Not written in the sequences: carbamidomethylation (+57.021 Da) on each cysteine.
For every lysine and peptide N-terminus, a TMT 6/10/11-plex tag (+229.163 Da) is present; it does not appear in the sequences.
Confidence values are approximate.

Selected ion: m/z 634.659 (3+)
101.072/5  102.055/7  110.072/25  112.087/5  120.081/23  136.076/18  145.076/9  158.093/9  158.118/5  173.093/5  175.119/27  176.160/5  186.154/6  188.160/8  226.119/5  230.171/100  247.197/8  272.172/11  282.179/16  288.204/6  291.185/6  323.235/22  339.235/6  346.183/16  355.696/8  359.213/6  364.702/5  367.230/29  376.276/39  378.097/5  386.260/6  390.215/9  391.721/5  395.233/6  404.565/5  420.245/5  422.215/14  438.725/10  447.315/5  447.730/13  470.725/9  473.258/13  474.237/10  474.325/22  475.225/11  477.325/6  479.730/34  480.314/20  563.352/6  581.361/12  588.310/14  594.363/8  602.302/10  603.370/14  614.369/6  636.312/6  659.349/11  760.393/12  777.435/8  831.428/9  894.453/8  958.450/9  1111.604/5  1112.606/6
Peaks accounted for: 175.119: y1, 346.183: y3, 475.225: y4, 588.310: y5, 659.349: y6, 760.393: y7, 831.428: y8, 367.230: b1, 480.314: b2, 581.361: b3, 291.185: b3(2+), 364.702: b4(2+), 422.215: b5(2+), 958.450: b6, 479.730: b6(2+), 158.093: y1-17, 563.352: b3-18, 282.179: b3-18(2+), 355.696: b4-18(2+), 894.453: b6-64, 470.725: b6-18(2+), 339.235: a1, 378.097: int M(ox)DD, 102.055: Imm-E, 110.072: Imm-H, 112.087: Imm-R-17, 230.171: intact tag
Putative peptide: HLTM(ox)DDLATALEGNR, probability 99%
Elemental formula: C76[13C]4H133N22[15N]O28S
Monoisotopic mass: 1900.9516 Da
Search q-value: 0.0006
Protein match: Branched-chain-amino-acid aminotransferase, cytosolic (Bcat1, P24288)
Location: 310-324
Taxon: Mus musculus
Observed mass: 1900.955 Da
Order taken from the database: G13-N14

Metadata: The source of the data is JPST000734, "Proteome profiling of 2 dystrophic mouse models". Organism: Mus musculus. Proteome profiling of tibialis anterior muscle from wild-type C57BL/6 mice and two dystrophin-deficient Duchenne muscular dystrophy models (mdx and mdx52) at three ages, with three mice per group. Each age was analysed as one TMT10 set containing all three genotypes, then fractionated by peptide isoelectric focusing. Experimental condition: strain: C57BL/6 background; material: tibialis anterior muscle; health: mixed: healthy and Duchenne muscular dystrophy models; multiplexed genotypes: wild type, mdx, mdx52 (3 mice each); fraction: IEF fraction 48. Cleavage enzyme: trypsin. Instrument: Q Exactive (fragmentation by HCD).